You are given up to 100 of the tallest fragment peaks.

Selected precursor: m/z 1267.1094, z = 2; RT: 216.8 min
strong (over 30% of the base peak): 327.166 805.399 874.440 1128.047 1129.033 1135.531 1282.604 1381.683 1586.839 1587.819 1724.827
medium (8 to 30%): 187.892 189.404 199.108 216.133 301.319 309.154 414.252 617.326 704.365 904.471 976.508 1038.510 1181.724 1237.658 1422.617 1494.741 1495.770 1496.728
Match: MFPTQGFTEIVFC[Carbamidomethyl]AVTSNEQVK
Confidence: 0.90
Next best: none close
PTMs: carbamidomethylation on C13
Formula: C113H173N27O35S2
Calculated mass: 2532.2029 Da
Mass error: +0.5 ppm
Intensity explained: 58%
Cleavages seen: 10 of 21
Taxon: Homo sapiens
Precursor neutral mass: 2532.204 Da
Stretches of unproven order: M1-F2, P3-F7, T8-E9, C13-A14, N18-K22
Assigned peaks:
y5 617.33
y6 704.37
y7 805.40
y8 904.47
y10 1135.53
y11 1282.60
y12 1381.68
y13 1494.74
y15 1724.83
y20^2 1128.05
internal PT 199.11
internal PTQ-18 309.15
internal PTQ 327.17

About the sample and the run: The sample derives from Homo sapiens. Sample conditions: strain: LoVo. The digesting enzyme was trypsin. Fragmentation by HCD.